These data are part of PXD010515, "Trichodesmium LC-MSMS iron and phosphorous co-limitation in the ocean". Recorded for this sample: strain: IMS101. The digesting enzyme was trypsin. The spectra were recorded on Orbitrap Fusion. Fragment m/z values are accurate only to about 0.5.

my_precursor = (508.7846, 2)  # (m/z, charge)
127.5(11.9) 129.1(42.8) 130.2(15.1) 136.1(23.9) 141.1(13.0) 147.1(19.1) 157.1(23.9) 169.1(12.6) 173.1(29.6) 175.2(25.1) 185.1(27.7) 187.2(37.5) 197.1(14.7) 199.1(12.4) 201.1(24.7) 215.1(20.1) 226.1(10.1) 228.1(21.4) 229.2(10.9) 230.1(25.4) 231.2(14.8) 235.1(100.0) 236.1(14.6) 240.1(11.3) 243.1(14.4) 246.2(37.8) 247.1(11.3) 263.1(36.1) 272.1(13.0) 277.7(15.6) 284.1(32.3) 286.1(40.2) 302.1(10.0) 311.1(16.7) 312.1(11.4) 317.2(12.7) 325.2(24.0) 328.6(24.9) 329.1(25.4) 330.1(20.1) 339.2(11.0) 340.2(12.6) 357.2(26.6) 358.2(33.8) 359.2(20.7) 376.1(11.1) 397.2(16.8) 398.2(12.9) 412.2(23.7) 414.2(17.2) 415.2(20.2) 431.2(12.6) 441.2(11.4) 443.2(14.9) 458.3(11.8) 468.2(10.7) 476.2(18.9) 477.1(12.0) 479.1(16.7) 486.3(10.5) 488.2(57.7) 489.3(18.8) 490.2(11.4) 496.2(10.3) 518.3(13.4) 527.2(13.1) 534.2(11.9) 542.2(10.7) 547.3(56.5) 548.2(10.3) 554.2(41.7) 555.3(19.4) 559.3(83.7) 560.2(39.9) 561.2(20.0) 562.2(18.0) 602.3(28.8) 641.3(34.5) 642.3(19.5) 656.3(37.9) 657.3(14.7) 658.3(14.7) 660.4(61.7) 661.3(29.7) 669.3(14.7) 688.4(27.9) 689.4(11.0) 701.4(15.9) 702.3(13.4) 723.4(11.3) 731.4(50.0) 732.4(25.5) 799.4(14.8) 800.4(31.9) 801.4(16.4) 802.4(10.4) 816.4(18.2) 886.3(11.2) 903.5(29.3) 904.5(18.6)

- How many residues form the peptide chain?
  It has 10 residues.

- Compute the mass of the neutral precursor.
  1015.555 Da; that is (m/z − 1.00728) times 2.

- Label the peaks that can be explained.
  129.1 y1-H2O; 147.1 y1; 173.1 b2; 228.1 y2-H2O; 246.2 y2; 286.1 b3; 329.1 a4; 339.2 b4-H2O; 357.2 b4; 458.3 y4-H2O; 547.3 y5; 548.2 y5 13C; 660.4 y6; 661.3 y6 13C; 731.4 y7; 732.4 y7 13C

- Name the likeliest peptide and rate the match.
  GDLALATEVK
Est. probability: 0.99